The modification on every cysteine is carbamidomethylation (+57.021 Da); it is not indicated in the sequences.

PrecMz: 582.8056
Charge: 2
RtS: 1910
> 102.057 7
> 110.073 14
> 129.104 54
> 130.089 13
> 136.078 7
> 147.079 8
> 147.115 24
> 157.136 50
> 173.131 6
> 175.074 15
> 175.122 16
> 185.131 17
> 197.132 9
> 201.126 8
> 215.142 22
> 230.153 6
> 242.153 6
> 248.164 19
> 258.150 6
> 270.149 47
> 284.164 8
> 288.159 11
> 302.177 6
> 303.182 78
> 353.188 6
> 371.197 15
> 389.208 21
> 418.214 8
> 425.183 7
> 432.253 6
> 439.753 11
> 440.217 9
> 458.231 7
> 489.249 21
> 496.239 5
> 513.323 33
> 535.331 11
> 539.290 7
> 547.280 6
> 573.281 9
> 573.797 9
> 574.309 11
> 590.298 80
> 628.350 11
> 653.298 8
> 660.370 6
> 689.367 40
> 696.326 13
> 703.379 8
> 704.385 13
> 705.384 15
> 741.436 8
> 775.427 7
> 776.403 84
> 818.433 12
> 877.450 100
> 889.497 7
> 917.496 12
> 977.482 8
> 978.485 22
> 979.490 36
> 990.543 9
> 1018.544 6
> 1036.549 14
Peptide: SSITSVTADQR [99%]
Modifications: none
Calculated mass: 1163.5782 Da
Precursor error: +15.8 ppm
Matched intensity: 54%
Assignments:
y1 175.12
y2 303.18
y3 418.21
y4 489.25
y5 590.30
y6 689.37
y7 776.40
y8 877.45
y9 990.54
y10 2+ 539.29
b2 175.07
b3 288.16
b4 389.21
b3-H2O 270.15
b4-H2O 371.20
b5-H2O 458.23
a2 147.08
p-H2O 2+ 573.80
int SI-CO 173.13
int IT-H2O 197.13
int SI 201.13
int IT 215.14
int SIT-H2O 284.16
int SIT 302.18
Likely co-fragmented peptide: ASEHLDPIQR, charge 2, m/z 583.31; its peaks: b4 425.18, y4 513.32, y5 628.35, b6 653.30, y6 741.44

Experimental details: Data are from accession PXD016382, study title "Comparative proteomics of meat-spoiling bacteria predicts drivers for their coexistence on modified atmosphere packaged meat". Sample conditions: material: bacterial cells; medium: meat simulation medium; time: exponential growth phase. For digestion, trypsin was used. Acquisition: HCD on Q Exactive HF-X.